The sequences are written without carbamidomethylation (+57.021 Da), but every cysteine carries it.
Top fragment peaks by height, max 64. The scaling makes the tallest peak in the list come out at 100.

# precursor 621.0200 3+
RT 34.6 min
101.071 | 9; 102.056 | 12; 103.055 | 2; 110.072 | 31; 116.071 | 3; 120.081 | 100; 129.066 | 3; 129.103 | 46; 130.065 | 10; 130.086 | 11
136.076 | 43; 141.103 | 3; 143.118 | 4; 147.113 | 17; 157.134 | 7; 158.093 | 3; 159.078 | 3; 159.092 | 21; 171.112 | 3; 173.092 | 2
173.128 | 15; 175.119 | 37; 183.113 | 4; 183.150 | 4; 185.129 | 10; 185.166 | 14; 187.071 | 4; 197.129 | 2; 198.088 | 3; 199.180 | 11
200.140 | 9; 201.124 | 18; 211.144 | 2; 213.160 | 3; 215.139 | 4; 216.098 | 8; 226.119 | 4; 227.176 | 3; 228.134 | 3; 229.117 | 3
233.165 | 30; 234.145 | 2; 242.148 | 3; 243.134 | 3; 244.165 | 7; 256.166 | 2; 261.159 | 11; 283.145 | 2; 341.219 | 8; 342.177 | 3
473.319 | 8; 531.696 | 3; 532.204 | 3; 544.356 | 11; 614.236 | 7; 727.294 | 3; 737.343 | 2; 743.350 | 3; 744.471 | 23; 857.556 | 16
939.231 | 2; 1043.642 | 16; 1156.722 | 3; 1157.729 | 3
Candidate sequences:
  IFNTNNLWISLAAVKR selected as M+1 (70%)
  IFNTNN[Deamidated]LWISLAAVKR (5%)
  IFNTN[Deamidated]NLWISLAAVKR (5%)
  IFN[Deamidated]TNNLWISLAAVKR (5%)
Source protein: UTP--glucose-1-phosphate uridylyltransferase (UGP2, Q16851)
Precursor neutral mass: 1860.038 Da (M+1 peak)
Fragment annotation (top candidate):
  120.081 imm(F)
  143.118 AV-CO internal
  157.134 LA-CO internal
  158.093 y1-NH3
  159.092 imm(W)
  171.112 AV internal
  173.128 IS-CO internal
  175.119 y1
  183.113 IS-H2O internal
  185.129 LA internal
  198.088 NT-H2O internal
  200.140 NL-CO internal
  201.124 IS internal
  216.098 NT internal
  228.134 NL internal
  233.165 a2
  242.148 AAV internal
  256.166 LAA internal
  261.159 b2
  342.177 NNL internal
  473.319 y4
  544.356 y5
  744.471 y7
  857.556 y8
  1043.642 y9
  1156.722 y10
  1157.729 y10 13C

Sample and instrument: Material from Homo sapiens was analysed. Sample conditions: material: tumor-near breast tissue section; clinical group: breast adenocarcinoma; method: label-free LC-MS/MS, Q Exactive. For digestion, trypsin was used. Fragment ions were generated by HCD.